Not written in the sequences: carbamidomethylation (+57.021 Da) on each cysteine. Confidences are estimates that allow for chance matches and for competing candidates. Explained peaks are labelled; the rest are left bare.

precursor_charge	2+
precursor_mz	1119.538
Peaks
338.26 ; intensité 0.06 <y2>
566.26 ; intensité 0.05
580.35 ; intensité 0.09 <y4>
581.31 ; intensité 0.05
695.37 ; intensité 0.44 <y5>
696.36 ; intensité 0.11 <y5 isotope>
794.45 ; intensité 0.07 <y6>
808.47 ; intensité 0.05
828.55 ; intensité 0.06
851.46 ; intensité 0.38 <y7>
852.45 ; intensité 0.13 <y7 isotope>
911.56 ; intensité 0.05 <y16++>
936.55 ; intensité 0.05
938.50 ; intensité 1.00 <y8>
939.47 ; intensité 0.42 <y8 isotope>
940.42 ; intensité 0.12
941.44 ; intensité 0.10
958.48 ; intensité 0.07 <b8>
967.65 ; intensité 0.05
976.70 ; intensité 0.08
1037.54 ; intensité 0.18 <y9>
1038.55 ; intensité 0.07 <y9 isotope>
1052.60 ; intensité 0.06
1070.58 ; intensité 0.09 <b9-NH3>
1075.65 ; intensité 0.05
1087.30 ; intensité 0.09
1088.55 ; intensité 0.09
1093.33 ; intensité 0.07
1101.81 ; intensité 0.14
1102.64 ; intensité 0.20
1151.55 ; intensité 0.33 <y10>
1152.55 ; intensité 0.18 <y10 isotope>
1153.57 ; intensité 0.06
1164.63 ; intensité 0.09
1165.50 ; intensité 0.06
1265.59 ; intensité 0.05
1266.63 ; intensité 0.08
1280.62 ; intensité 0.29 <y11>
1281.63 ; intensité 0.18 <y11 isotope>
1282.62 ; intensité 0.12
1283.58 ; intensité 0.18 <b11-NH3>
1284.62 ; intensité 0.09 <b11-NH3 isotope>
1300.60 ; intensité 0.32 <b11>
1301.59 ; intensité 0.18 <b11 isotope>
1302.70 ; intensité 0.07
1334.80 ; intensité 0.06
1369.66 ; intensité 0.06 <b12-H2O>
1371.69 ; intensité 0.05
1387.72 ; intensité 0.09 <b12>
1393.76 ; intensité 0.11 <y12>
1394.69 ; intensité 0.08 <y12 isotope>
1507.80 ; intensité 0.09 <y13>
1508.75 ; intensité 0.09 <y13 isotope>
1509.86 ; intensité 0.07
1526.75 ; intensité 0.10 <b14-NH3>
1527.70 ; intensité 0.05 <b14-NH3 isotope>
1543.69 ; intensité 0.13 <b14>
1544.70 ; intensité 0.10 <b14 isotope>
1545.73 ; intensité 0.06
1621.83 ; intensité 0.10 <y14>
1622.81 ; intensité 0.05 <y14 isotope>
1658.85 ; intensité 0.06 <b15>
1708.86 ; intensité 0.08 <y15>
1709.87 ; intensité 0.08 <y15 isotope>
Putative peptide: TWELSNNLENVSGVDEIYR, 0.99
Chemical formula: C97H148N26O35 | Theoretical neutral mass: 2237.0600 Da | Bond coverage: 14 of 18 | Observed mass: 2237.061 Da | Residues whose order the peaks leave open: T1-E3, E16-I17, Y18-R19

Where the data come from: The origin of the sample is Magallana gigas. Conditions of this sample: material: gill mitochondria; extract: phosphoprotein-enriched mitochondrial proteins. Digestion: trypsin. Fragment masses are of low resolution, good to about 0.5 m/z.